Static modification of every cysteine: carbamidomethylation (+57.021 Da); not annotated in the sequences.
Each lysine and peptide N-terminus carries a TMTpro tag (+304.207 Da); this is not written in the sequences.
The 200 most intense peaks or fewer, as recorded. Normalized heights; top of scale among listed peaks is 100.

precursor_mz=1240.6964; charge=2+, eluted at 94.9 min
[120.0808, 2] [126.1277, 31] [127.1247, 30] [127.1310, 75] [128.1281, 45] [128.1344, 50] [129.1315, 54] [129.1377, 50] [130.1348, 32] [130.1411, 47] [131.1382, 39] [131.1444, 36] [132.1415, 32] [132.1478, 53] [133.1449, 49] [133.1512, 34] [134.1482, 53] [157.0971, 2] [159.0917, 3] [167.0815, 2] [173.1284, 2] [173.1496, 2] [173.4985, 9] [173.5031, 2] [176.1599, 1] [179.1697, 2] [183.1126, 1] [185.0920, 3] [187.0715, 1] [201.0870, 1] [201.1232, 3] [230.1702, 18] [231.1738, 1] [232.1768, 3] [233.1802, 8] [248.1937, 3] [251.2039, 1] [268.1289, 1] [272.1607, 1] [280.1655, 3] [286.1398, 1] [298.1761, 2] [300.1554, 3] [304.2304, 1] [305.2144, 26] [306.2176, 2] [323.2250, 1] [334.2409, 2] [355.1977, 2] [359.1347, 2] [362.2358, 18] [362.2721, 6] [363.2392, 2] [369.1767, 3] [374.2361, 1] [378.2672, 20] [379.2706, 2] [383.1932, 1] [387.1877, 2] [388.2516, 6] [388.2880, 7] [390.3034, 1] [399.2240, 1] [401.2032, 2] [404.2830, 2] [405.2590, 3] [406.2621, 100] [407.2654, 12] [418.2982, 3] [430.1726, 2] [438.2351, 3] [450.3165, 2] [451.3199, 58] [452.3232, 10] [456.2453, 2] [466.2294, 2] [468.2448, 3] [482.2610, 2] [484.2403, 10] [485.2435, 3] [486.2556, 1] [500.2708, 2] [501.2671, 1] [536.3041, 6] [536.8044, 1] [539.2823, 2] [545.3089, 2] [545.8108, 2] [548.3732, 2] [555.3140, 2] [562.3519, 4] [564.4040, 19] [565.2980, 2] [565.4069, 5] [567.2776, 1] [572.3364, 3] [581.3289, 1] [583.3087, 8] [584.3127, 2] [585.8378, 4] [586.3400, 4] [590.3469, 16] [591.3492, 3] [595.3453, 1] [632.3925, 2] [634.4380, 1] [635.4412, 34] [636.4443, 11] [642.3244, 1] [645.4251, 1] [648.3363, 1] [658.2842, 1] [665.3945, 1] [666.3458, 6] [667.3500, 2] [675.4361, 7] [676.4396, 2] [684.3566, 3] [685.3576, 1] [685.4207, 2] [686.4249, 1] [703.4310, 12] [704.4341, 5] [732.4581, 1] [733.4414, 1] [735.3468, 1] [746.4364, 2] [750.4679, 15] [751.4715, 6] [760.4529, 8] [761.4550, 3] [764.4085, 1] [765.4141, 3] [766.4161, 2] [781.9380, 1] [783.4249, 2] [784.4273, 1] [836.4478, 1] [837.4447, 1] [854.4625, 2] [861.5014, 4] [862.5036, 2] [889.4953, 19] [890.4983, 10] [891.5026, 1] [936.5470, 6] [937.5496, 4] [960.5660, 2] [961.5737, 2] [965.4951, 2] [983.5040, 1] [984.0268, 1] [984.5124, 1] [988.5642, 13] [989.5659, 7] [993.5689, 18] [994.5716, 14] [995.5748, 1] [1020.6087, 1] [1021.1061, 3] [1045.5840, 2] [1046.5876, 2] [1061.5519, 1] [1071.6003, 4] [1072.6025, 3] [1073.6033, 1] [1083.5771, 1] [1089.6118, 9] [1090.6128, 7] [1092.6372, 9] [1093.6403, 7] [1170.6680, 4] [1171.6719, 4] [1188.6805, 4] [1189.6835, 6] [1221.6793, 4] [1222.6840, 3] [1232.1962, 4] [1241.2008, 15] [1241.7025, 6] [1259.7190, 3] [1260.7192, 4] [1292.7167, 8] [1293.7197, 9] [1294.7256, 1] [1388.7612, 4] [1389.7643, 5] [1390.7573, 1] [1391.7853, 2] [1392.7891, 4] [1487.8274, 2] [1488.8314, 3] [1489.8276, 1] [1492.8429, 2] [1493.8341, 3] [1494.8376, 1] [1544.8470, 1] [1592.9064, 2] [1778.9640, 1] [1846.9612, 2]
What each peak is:
mz,ion
126.1277,reporter ion
127.1247,reporter ion
127.1310,reporter ion
128.1281,reporter ion
128.1344,reporter ion
129.1315,reporter ion
129.1377,reporter ion
130.1348,reporter ion
130.1411,reporter ion
131.1382,reporter ion
131.1444,reporter ion
132.1415,reporter ion
132.1478,reporter ion
133.1449,reporter ion
133.1512,reporter ion
134.1482,reporter ion
157.0971,internal VG
159.0917,imm. W
167.0815,internal PS-18
173.1284,internal SL-28
183.1126,internal SL-18
185.0920,internal PS
187.0715,internal GE
201.0870,internal AE
201.1232,internal SL
268.1289,internal GEV-18
272.1607,internal TVA
280.1655,internal PSL-18
286.1398,internal GEV
298.1761,internal PSL
300.1554,internal LGE
305.2144,cleaved tag
306.2176,cleaved tag iso1
355.1977,internal PSLG
359.1347,internal GWD
378.2672,a1
379.2706,a1 iso1
387.1877,internal SLGE
399.2240,internal LGEV
401.2032,internal TVAE
406.2621,b1
407.2654,b1 iso1
430.1726,internal GWDA
451.3199,y1
452.3232,y1 iso1
484.2403,internal PSLGE
485.2435,internal PSLGE iso1
562.3519,a3
564.4040,y2
565.4069,y2 iso1
572.3364,b3-18
583.3087,internal PSLGEV
584.3127,internal PSLGEV iso1
590.3469,b3
591.3492,b3 iso1
635.4412,y3
636.4443,y3 iso1
675.4361,a4
676.4396,a4 iso1
685.4207,b4-18
686.4249,b4-18 iso1
703.4310,b4
704.4341,b4 iso1
732.4581,y4-18
733.4414,y4-17
750.4679,y4
751.4715,y4 iso1
760.4529,b5
761.4550,b5 iso1
861.5014,a6
862.5036,a6 iso1
889.4953,b6
890.4983,b6 iso1
891.5026,b6 iso2
936.5470,y5
937.5496,y5 iso1
960.5660,a7
988.5642,b7
989.5659,b7 iso1
993.5689,y6
994.5716,y6 iso1
995.5748,y6 iso2
1071.6003,b8-18
1072.6025,b8-18 iso1
1073.6033,b8-18 iso2
1089.6118,b8
1090.6128,b8 iso1
1092.6372,y7
1093.6403,y7 iso1
1170.6680,b9-18
1171.6719,b9-18 iso1
1188.6805,b9
1221.6793,y8
1222.6840,y8 iso1
1232.1962,precursor-17(2+)
1259.7190,b10
1260.7192,b10 iso1
1292.7167,y9
1293.7197,y9 iso1
1294.7256,y9 iso2
1388.7612,b11
1389.7643,b11 iso1
1390.7573,b11 iso2
1391.7853,y10
1392.7891,y10 iso1
1487.8274,b12
1492.8429,y11
1493.8341,y11 iso1
1494.8376,y11 iso2
1544.8470,b13
Top hit: TPSLGEVTVAEVGWDALK [confident, 99%]
Mass error: -1.5 ppm
Matched intensity: 85%
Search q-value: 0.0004
Order taken from the database: P2-S3

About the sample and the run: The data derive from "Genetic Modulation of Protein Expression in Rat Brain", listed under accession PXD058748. The sample under study is from Rattus norvegicus. The digesting enzyme was trypsin. The measurements used Orbitrap Fusion as the mass spectrometer and HCD for fragmentation.